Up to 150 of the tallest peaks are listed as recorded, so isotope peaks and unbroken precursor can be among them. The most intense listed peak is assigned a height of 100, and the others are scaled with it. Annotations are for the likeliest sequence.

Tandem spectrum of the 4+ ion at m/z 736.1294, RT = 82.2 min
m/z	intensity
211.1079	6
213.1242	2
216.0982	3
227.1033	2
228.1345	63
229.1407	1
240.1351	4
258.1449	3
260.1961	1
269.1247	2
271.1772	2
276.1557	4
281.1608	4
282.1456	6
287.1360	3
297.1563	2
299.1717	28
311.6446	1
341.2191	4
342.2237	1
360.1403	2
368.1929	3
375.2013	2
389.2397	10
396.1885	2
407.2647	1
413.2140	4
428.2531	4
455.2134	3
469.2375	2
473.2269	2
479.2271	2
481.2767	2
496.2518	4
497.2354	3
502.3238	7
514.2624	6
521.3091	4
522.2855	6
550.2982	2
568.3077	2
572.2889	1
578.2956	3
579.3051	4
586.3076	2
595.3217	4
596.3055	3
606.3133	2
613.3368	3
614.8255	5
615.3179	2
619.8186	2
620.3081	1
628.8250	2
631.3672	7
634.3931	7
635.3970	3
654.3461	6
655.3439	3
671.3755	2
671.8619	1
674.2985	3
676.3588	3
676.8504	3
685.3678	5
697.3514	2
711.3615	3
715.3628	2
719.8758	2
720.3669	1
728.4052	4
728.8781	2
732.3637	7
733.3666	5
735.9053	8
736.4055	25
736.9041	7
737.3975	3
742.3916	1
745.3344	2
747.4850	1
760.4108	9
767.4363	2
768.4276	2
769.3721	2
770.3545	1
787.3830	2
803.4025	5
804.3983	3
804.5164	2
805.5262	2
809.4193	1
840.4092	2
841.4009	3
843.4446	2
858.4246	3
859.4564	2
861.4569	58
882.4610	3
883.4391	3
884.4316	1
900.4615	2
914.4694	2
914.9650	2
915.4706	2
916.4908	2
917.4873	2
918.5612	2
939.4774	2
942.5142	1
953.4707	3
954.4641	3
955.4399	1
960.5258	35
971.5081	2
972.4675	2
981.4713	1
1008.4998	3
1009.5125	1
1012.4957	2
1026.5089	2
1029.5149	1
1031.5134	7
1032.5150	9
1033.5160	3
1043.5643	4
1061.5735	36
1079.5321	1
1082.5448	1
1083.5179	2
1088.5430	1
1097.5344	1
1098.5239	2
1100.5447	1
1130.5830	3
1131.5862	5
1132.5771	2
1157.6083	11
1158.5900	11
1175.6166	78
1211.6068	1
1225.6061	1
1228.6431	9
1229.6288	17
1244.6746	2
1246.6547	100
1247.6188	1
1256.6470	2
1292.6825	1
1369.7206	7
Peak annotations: y2 = 260.20, y3 = 407.26, y4 = 521.31, y5 = 634.39, y6 = 747.49, y12 = 1292.68, y13^2 = 715.36, y15^2 = 809.42, b3 = 428.25, b5 = 654.35, b6 = 767.44, b7 = 882.46, b8 = 939.48, b9 = 1026.51, b10 = 1097.53, b11 = 1225.61, b19^2 = 1012.50, y17-NH3^2 = 914.47, b9-H2O = 1008.50, b10-H2O = 1079.53, y5 13C = 635.40, b5 13C = 655.34, y17-NH3^2 13C = 914.97, y17-NH3^2 13C2 = 915.47
Sequence: [Carbamidomethyl]-KIEPELDGSAQVTSHDASTNGLINFIK
Posterior probability: 35%

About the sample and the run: The sample originates from Homo sapiens. Proteolysis: trypsin. Fragmentation: HCD.